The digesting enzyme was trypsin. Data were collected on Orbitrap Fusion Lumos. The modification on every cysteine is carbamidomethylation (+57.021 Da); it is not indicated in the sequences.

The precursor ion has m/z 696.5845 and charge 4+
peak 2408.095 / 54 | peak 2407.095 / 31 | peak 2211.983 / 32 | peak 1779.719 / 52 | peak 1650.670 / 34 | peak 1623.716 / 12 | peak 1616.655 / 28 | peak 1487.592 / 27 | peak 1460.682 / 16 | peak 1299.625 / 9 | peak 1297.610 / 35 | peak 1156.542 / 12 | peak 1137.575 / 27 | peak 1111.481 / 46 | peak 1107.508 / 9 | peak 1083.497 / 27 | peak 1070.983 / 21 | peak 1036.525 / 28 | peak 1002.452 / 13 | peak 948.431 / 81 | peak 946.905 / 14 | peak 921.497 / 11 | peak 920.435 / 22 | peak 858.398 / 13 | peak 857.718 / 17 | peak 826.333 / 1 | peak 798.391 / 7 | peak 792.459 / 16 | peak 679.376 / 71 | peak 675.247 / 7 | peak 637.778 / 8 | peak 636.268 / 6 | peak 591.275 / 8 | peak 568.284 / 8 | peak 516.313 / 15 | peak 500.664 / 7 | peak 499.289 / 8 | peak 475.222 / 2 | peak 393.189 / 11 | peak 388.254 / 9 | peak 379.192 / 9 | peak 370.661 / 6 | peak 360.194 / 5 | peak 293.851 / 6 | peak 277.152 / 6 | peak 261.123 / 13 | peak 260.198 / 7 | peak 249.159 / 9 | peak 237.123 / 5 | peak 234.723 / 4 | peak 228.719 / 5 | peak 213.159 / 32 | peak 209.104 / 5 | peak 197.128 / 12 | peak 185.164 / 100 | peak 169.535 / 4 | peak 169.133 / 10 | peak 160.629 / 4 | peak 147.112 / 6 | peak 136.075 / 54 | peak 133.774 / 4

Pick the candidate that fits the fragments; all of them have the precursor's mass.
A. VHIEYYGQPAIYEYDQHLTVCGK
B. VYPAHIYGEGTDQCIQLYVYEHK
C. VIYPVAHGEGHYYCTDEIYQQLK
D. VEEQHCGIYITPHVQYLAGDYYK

Option: C; peptide: VIYPVAHGEGHYYCTDEIYQQLK. A count of matched b and y ions gives 1 for A, 4 for B, 18 for C and 2 for D.

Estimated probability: 99%
Labelled peaks: y1 147.112; y2 260.198; y3 388.254; y4 516.313; y5 679.376; y6 792.459; y7 921.497; y8 1036.525; y9 1137.575; y10 1297.610; y11 1460.682; y12 1623.716; y16^2+ 1002.452; y17^2+ 1070.983; y18 2211.983; y20 2408.095; y21^3+ 857.718; b2 213.159; y4-NH3 499.289; a2 185.164; internal PV-CO 169.133; internal PV 197.128; internal AH 209.104; internal IY-CO 249.159; internal YP 261.123; internal IY 277.152; internal YPV 360.194; immonium Y 136.075